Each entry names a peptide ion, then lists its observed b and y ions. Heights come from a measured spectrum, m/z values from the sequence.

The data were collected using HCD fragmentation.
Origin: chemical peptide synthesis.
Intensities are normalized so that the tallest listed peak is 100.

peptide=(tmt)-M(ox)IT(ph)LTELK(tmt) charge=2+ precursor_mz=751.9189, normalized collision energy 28
719.450 : 100 [y4]
832.534 : 94 [y5]
376.276 : 52 [y1]
489.360 : 40 [y2]
377.206 : 31 [b1]
490.290 : 29 [b2]
618.402 : 20 [y3]
1127.562 : 11 [b7]
784.388 : 8 [b4]
1014.478 : 7 [b6]
885.435 : 5 [b5]
1013.548 : 5 [y6]
1126.632 : 5 [y7]

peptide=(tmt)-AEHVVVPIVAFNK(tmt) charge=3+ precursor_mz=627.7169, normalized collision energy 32
333.692 : 100 [b4++]
383.226 : 94 [b5++]
864.514 : 75 [b6]
708.424 : 72 [y4]
1017.629 : 67 [y7]
432.761 : 66 [b6++]
637.387 : 62 [y3]
765.446 : 52 [b5]
807.493 : 50 [y5]
567.309 : 48 [b3]
490.319 : 43 [y2]
284.158 : 32 [b3++]
666.377 : 31 [b4]
481.287 : 23 [b7++]
376.276 : 20 [y1]
509.318 : 20 [y7++]
537.829 : 16 [b8++]
920.577 : 10 [y6]
587.363 : 7 [b9++]
430.250 : 6 [b2]
622.882 : 5 [b10++]
1116.698 : 5 [y8]
319.197 : 4 [y3++]
558.853 : 4 [y8++]
1074.651 : 3 [b8]
404.250 : 2 [y5++]
354.716 : 1 [y4++]
1215.766 : 1 [y9]

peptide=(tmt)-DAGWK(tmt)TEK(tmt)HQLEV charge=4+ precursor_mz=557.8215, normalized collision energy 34
581.005 : 100 [b9+++]
535.319 : 73 [b8+++]
623.691 : 25 [b10+++]
508.800 : 12 [b5++]
623.845 : 11 [b7++]
345.197 : 8 [b1]
704.400 : 7 [b12+++]
473.256 : 6 [b3]
661.386 : 6 [b11+++]
559.324 : 4 [b6++]
118.086 : 3 [y1]
491.798 : 3 [y6++]
247.129 : 2 [y2]
416.234 : 2 [b2]
625.330 : 1 [y5]
659.335 : 1 [b4]
802.474 : 1 [b8++]

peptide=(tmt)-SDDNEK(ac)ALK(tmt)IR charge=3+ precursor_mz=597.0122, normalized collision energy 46
547.256 : 100 [b3]
175.119 : 93 [y1]
432.229 : 48 [b2]
790.342 : 48 [b5]
661.299 : 39 [b4]
288.203 : 20 [y2]
500.347 : 19 [y6++]
829.582 : 19 [y5]
960.447 : 18 [b6]
1031.484 : 17 [b7]
317.202 : 15 [b1]
999.688 : 12 [y6]
645.461 : 10 [y3]
621.890 : 9 [y8++]
758.545 : 9 [y4]
415.295 : 8 [y5++]
379.776 : 7 [y4++]
1144.568 : 7 [b8]

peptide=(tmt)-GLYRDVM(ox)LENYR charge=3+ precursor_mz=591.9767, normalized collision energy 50
400.276 : 100 [b2]
175.119 : 85 [y1]
287.192 : 65 [b1]
417.737 : 63 [b5++]
563.339 : 43 [b3]
452.225 : 34 [y3]
338.182 : 19 [y2]
694.352 : 17 [y5]
581.268 : 16 [y4]
467.271 : 14 [b6++]
360.224 : 13 [b4++]
834.467 : 5 [b5]
933.536 : 2 [b6]

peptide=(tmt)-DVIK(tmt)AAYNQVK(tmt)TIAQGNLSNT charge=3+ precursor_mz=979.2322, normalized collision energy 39
345.197 : 100 [b1]
528.845 : 90 [b6++]
731.427 : 88 [b9++]
667.398 : 64 [b8++]
444.266 : 63 [b2]
959.590 : 58 [b11++]
493.326 : 54 [b5++]
457.807 : 49 [b4++]
1010.114 : 47 [b12++]
557.350 : 44 [b3]
610.376 : 43 [b7++]
914.608 : 37 [b4]
780.961 : 35 [b10++]
985.645 : 31 [b5]
1102.175 : 27 [b14++]
1066.656 : 25 [b13++]
1056.682 : 24 [b6]
234.108 : 21 [y2]
1166.204 : 17 [b15++]
1251.736 : 16 [b17++]
1333.788 : 15 [b8]
1461.847 : 13 [b9]
1560.915 : 12 [b10]
321.140 : 10 [y3]
1219.745 : 8 [b7]
120.066 : 7 [y1]

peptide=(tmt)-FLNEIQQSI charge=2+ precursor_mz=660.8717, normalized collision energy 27
846.492 : 100 [b5]
733.408 : 76 [b4]
974.551 : 70 [b6]
219.134 : 32 [y2]
347.193 : 18 [y3]
1102.609 : 18 [b7]
132.102 : 9 [y1]
604.366 : 9 [b3]
475.251 : 8 [y4]
490.323 : 5 [b2]
377.239 : 2 [b1]
1189.641 : 2 [b8]

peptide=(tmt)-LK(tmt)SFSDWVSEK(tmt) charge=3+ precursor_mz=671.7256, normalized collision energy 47
568.839 : 100 [b6++]
592.350 : 47 [y3]
376.276 : 41 [y1]
343.254 : 22 [b1]
505.318 : 14 [y2]
691.419 : 14 [y4]
1136.672 : 12 [b6]
511.326 : 10 [b5++]
467.810 : 9 [b4++]
350.760 : 8 [b2++]
394.276 : 8 [b3++]
700.512 : 7 [b2]
877.498 : 6 [y5]
661.879 : 5 [b7++]
787.544 : 3 [b3]
934.613 : 2 [b4]
1079.557 : 2 [y7]